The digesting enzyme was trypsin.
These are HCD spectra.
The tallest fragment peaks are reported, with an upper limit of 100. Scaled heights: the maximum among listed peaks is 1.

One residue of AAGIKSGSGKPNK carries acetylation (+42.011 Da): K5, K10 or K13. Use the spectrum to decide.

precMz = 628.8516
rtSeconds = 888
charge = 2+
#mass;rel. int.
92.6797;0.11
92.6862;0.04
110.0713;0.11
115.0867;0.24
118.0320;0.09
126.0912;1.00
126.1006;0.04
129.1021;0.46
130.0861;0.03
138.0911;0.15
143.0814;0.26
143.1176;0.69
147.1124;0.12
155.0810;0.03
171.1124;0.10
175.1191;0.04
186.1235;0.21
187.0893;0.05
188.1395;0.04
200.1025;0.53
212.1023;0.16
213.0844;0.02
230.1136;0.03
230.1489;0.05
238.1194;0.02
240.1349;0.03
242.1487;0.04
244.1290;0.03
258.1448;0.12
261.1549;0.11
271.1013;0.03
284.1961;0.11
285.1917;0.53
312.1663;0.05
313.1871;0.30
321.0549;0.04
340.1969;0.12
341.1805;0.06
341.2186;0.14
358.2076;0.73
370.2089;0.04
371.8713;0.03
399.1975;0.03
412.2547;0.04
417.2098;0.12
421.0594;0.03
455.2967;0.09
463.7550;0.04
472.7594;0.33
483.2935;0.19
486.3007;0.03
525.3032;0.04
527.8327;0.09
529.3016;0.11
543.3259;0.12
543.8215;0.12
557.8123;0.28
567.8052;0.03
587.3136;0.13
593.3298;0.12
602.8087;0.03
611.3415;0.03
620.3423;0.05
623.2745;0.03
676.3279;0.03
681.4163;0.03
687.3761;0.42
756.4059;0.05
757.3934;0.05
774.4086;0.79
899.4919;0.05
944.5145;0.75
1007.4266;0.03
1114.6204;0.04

The modification is located at K5, i.e. AAGIK[+42.0106]SGSGKPNK. b5 at 483.2935, y7 at 687.3761 and y8 at 774.4086 will fit K5 but will not fit K10. y3 at 358.2076, y7 at 687.3761 and y8 at 774.4086 will fit K5 but will not fit K13.

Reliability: 90%
Interpreted peaks: y1 147.1124, y2 261.1549, y3 358.2076, y4 486.3007, y5 543.3259, y7 687.3761, y8 774.4086, y9 944.5145, y9^2+ 472.7594, y10^2+ 529.3016, y11 1114.6204, y11^2+ 557.8123, y12^2+ 593.3298, b2 143.0814, b3 200.1025, b4 313.1871, b5 483.2935, b10 899.4919, y1-H2O 129.1021, y1-NH3 130.0861, y2-NH3 244.1290, y3-H2O 340.1969, y3-NH3 341.1805, y9-H2O^2+ 463.7550, a2 115.0867, a4 285.1917, a5 455.2967, precursor-NH3^2+ 620.3423, GI internal 171.1124, GK internal 186.1235, PN internal 212.1023, K[+42.0106]S-CO internal 230.1489, K[+42.0106]S-H2O internal 240.1349, AGI internal 242.1487, K[+42.0106]S internal 258.1448, IK[+42.0106] internal 284.1961, GIK[+42.0106] internal 341.2186, SGKP internal 370.2089, AGIK[+42.0106] internal 412.2547, imm(K(ac)-NH3) 126.0912, imm(K(ac)) 143.1176